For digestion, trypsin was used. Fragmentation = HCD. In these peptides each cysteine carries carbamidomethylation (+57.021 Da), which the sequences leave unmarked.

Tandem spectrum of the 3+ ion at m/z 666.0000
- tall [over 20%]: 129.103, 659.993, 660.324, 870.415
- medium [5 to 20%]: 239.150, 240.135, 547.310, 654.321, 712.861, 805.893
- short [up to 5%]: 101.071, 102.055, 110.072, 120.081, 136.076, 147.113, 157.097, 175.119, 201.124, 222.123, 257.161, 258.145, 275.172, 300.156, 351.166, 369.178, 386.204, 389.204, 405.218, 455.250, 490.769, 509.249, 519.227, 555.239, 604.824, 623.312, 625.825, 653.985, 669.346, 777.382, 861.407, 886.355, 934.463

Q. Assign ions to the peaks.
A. 175.12 [y1]; 455.25 [y7++]; 490.77 [y8++]; 547.31 [y9++]; 604.82 [y10++]; 669.35 [y11++]; 712.86 [y12++]; 777.38 [y13++]; 805.89 [y14++]; 870.42 [y15++]; 934.46 [y16++]; 623.31 [y16+++]; 257.16 [b2]; 386.20 [b3]; 861.41 [y15-H2O++]; 239.15 [b2-H2O]; 240.14 [b2-NH3]; 369.18 [b3-NH3]; 555.24 [b5-NH3]; 101.07 [a1]; 659.99 [precursor-H2O+++]; 660.32 [precursor-NH3+++]; 258.15 [internal-KE]; 300.16 [internal-DLA]; 102.06 [imm. E]; 136.08 [imm. Y]

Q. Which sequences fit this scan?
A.
- QKEGESEDLASRLQYSR (0.90)